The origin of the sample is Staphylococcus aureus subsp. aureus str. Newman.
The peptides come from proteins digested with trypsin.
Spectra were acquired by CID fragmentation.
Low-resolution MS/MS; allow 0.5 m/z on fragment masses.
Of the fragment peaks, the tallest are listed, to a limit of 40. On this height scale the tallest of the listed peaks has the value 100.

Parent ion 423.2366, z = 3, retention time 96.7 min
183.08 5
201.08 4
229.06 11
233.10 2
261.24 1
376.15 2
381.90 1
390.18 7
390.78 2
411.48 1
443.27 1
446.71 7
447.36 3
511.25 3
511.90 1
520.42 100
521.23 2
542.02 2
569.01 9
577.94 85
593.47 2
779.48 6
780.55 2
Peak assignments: 593.47: y5, 779.48: y6, 390.18: y6(2+), 446.71: y7(2+), 520.42: y8(2+), 577.94: y9(2+), 229.06: b2, 376.15: b3, 511.25: y8-H2O(2+), 569.01: y9-H2O(2+), 201.08: a2, 780.55: y6 13C
ID: IDFIWSHTLK[Label:13C(6)15N(2)]
Reliability: very high
Modifications: a heavy SILAC label on K10; Chemical formula: C55[13C]6H90N12[15N]2O15; Monoisotopic mass: 1266.6852 Da; Intensity explained: 92%; Bonds covered: 5 of 9; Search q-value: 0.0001; Protein: Thioredoxin reductase (trxB, P66010); Protein positions: 195-204; Protein's organism: Staphylococcus aureus; Order not fixed by the main ion series: S6-K10